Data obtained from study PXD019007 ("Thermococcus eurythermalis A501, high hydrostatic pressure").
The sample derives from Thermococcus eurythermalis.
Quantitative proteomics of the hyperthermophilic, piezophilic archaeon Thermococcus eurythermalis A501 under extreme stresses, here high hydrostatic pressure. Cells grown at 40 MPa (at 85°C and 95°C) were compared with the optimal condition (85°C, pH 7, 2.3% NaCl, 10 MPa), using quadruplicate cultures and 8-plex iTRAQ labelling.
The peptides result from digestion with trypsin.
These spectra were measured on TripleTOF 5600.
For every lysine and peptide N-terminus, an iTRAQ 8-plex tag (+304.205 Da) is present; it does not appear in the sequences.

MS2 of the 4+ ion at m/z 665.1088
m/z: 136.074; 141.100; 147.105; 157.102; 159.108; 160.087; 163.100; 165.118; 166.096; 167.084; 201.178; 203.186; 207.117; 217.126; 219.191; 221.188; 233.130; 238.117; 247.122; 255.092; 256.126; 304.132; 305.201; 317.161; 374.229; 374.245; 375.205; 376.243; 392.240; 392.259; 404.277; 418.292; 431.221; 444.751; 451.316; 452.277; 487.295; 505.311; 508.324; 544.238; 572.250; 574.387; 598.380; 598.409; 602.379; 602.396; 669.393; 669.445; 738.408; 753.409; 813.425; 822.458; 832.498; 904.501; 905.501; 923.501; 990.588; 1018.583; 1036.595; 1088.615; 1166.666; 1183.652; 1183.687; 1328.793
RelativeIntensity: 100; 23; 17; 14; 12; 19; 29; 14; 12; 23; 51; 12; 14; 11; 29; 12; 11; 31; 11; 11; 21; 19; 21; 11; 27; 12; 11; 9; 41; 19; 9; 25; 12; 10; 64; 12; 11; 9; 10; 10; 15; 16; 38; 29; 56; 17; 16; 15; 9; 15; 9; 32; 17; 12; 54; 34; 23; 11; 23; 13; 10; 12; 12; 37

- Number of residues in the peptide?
  20 residues long.

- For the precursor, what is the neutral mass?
  Using (m/z − 1.00728) × 4, the mass is 2656.406 Da.

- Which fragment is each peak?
  451.316 is y1, 598.380 is y2, 832.498 is y4, 1088.615 is y8, 392.240 is b1, 602.379 is b3, 822.458 is b5, 923.501 is b6, 1036.595 is b7, 1183.652 is b8, 905.501 is b6-18, 1018.583 is b7-18, 574.387 is a3, 238.117 is internal PSA-18, 256.126 is internal PSA, 136.074 is imm Y

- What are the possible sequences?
  SPLYGTLFPSAMGGAAYAFK [99%]

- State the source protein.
  Glyceraldehyde-3-phosphate:ferredoxin oxidoreductase (TEU_01570, A0A097QRM3), residues 77 to 96.

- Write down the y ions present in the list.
  y1, y2, y4 and y8.